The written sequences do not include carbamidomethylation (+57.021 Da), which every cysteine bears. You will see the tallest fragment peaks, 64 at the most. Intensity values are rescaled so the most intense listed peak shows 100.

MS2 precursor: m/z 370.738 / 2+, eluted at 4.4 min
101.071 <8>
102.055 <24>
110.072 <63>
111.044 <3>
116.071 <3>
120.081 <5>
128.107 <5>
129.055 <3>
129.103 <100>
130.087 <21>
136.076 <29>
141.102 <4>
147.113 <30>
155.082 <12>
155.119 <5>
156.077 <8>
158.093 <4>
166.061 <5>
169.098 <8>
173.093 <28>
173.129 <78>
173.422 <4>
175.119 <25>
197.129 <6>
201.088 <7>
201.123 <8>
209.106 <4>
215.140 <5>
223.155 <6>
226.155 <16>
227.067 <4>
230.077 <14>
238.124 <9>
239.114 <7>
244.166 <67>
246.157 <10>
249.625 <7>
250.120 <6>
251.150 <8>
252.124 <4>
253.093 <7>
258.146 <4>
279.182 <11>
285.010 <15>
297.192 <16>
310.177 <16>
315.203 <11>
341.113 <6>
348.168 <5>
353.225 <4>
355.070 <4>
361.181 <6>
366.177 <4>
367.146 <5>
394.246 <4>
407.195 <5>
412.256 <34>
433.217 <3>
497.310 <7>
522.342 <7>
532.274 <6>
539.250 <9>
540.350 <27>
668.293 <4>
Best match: TVKPAPK
Certainty: 99%
Modified residues: none | Elemental formula: C34H61N9O9 | Theoretical neutral mass: 739.4592 Da | Bond coverage: 5 of 6 | Precursor neutral mass: 739.461 Da | Order not fixed by the main ion series: T1-V2
Fragment annotation:
y1-H2O	129.10
a2	173.13
y2	244.17
y4	412.26
y1	147.11
y5	540.35
y1-NH3	130.09
y2-H2O	226.16
y3-H2O	297.19
y3	315.20
b2	201.12
b5	497.31
y4-H2O	394.25

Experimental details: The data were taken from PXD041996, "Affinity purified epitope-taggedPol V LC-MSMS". This one is from Arabidopsis thaliana. Sample conditions: strain: T87 cell line; material: cultured cells; genotype: stably expressing 3xFLAG-10xHis-NRPE1 and GFP; extract: anti-FLAG affinity purified Pol V complex; medium: JPL3 medium. Peptides were produced with trypsin as the protease. Setup: Q Exactive, HCD.